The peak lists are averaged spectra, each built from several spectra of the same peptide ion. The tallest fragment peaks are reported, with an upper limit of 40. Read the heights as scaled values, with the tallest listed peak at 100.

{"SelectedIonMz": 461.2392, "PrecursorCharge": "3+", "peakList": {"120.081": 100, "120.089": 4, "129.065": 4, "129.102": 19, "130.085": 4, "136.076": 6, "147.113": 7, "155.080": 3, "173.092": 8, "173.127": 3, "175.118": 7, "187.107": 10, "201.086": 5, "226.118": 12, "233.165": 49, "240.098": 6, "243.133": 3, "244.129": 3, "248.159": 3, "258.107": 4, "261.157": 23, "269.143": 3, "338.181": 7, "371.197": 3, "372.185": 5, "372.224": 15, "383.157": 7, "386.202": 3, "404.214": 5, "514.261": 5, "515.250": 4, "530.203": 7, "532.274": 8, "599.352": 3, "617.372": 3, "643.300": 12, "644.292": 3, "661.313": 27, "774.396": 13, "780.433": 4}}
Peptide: M[+15.9949]AYLLIEEDIR
Est. probability: 90%
Could also be: n/a
Mods: oxidation on M1
Explained intensity: 22%
Bond coverage: 4 of 10
Source protein: Deoxynucleotidyltransferase terminal-interacting protein 1 (DNTTIP1, Q9H147)
Protein's organism: Homo sapiens
Residues the ladder does not order: M1-L5, E8-I10
Ions assigned: [(136.076, "immonium Y"), (155.080, "b2-CH4SO"), (175.118, "y1"), (386.202, "y3-NH3"), (514.261, "y4-H2O"), (515.250, "y4-NH3"), (532.274, "y4"), (643.300, "y5-H2O"), (644.292, "y5-NH3"), (661.313, "y5"), (774.396, "y6")]

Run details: Organism: Homo sapiens. Peptide fragmentation: HCD.